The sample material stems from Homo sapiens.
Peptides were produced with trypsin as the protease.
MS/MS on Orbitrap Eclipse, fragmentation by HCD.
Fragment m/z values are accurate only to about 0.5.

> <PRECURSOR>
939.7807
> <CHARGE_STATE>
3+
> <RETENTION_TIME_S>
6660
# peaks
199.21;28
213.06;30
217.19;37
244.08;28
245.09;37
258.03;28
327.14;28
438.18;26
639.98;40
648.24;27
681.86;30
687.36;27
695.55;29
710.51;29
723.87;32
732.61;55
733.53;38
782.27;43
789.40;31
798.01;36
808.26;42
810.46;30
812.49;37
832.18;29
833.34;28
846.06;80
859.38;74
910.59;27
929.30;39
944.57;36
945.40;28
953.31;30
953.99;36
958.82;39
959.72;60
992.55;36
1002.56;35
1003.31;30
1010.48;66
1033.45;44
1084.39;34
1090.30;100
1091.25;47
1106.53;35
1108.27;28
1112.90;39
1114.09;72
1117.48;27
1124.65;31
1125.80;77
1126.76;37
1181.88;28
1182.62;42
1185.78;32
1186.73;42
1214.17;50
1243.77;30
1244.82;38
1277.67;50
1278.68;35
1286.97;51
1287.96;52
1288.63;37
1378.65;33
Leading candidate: MLSGGFGYSPFLSITDGN[Deamidated]MPGTRPASR (50%)
Ions assigned:
- a2, 217.19
- y2-H2O, 244.08
- b2, 245.09
- y6, 687.36
- y23 3+, 810.46
- y18 2+, 959.72
- y19 2+, 1003.31
- y20 2+, 1084.39
- y21 2+, 1112.90
- y22 2+, 1186.73
- y24 2+, 1243.77
- y25 2+, 1286.97